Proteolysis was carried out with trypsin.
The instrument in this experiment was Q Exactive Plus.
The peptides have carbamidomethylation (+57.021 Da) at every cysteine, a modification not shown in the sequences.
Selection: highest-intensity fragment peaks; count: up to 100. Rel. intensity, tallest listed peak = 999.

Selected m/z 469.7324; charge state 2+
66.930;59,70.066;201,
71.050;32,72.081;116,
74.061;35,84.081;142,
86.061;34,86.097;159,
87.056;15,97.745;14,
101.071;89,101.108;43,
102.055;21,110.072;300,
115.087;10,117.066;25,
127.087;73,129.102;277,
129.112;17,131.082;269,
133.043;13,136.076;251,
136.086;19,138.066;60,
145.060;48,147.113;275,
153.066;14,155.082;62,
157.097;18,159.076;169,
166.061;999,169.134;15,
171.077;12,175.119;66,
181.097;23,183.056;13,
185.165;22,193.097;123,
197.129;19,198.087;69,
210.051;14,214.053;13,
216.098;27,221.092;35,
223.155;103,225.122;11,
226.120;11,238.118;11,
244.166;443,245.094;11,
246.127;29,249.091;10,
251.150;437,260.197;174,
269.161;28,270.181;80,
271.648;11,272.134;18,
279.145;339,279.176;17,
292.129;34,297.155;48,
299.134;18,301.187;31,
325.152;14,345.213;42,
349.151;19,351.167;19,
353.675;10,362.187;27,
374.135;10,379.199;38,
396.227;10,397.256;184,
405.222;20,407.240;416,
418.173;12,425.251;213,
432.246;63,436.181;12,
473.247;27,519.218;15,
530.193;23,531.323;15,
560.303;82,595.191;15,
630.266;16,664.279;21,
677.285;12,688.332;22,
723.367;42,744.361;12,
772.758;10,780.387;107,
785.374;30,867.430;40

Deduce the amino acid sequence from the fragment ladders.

With a charge of 2+, the precursor at m/z 469.7324 amounts to 937.450 Da as a neutral molecule.

y ladder from the C-terminus, baseline water + proton = 19.018:
y1 147.113: +128.095 = K
y2 244.166: +97.053 = P
y3 345.213: +101.047 = T
y4 432.246: +87.033 = S
y5 560.303: +128.057 = Q
y6 723.367: +163.064 = Y
y7 780.387: +57.020 = G
From the last y ion to the intact peptide (MH+): 158.07 = a gap (could be A + S, or G + T, in either order)

b ladder as read from the N-terminus, with a proton (1.007) as the base:
b2 159.076: +158.069 = a gap (could be A + S, or G + T, in either order)
b3 216.098: +57.022 = G

So far the sequence reads {158.069}GYQSTPK, with masses in place of the unread parts.

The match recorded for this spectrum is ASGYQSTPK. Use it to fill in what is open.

158.069 = AS (calculated 158.069)
Total: 937.451 Da calculated, 937.450 Da from the precursor.

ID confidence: confident
Fragment assignments:
70.066,imm P
74.061,imm T
84.081,imm K-NH3
101.071,imm Q
101.108,imm K
129.102,y1-H2O
131.082,a2
136.076,imm Y
147.113,y1
159.076,b2
198.087,b3-H2O
216.098,b3
244.166,y2
271.648,y5-H2O 2+
345.213,y3
349.151,internal GYQ
353.675,y6-NH3 2+
362.187,y6 2+
432.246,y4
436.181,internal SGYQ
560.303,y5
677.285,b7-H2O
723.367,y6
780.387,y7